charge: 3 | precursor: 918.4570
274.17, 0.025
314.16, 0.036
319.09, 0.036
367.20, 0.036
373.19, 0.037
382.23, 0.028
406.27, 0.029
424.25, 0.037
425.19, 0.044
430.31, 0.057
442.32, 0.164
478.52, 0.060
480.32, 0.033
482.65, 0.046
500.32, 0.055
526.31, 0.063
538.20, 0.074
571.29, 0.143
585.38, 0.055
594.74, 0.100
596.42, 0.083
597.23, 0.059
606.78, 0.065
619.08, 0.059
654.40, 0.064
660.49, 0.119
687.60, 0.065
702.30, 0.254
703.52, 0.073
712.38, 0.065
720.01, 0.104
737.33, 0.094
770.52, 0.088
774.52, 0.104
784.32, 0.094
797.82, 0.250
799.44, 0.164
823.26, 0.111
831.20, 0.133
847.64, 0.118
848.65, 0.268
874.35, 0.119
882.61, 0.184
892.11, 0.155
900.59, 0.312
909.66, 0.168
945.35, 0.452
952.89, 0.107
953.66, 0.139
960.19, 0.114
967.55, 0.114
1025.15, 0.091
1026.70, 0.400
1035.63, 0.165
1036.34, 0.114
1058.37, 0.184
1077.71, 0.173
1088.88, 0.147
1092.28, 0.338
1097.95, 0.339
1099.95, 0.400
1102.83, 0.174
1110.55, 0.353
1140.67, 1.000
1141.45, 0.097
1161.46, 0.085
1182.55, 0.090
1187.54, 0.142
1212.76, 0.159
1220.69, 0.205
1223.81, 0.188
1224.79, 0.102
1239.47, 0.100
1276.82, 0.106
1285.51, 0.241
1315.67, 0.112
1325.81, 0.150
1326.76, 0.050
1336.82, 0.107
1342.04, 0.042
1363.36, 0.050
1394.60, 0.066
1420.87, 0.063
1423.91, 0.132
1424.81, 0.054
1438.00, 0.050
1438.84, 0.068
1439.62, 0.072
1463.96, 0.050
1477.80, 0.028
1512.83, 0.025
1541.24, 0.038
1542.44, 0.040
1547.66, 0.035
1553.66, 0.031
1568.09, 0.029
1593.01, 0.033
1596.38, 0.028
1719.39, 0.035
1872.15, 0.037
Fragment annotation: 314.16: y2 +ER[Label:13C(6)15N(4)], 442.32: y3 +Q, 571.29: y4 +E, 702.30: y5 +M, 831.20: y6 +E, 945.35: y7 +N, 1058.37: y8 +L, 1187.54: y9 +E, 1315.67: y10 +Q, 892.11: y14++, 1342.04: y22++, 799.44: b7, 900.59: b8 +T, 1212.76: b11 +AQI, 1325.81: b12 +L, 1438.84: b13 +L, 720.01: b13++, 784.32: b14++ +Q, 848.65: b15++ +E, 1026.70: b18++ +LNE, 1092.28: b19++ +M, 1220.69: b21++ +EQ, 424.25: y3-H2O, 425.19: y3-NH3, 882.61: b8-H2O, 654.40: b12-H2O++, 1420.87: b13-H2O, 1285.51: y21++ or b22++, 1326.76: b12 isotope
ID: AIDEEQLTAQILLQELNEMEQER[Label:13C(6)15N(4)]
Assignment confidence: very high
PTMs: a heavy SILAC label on R23 | Theoretical neutral mass: 2752.3465 Da | Intensity explained: 39% | Backbone bonds with an ion: 15 of 22 | Species: Staphylococcus aureus

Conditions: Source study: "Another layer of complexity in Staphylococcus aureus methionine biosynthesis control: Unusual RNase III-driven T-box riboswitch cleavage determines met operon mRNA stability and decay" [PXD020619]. The sample under study is from Staphylococcus aureus subsp. aureus str. Newman. Proteolytic enzyme: trypsin. Fragment tolerance: 0.5 m/z.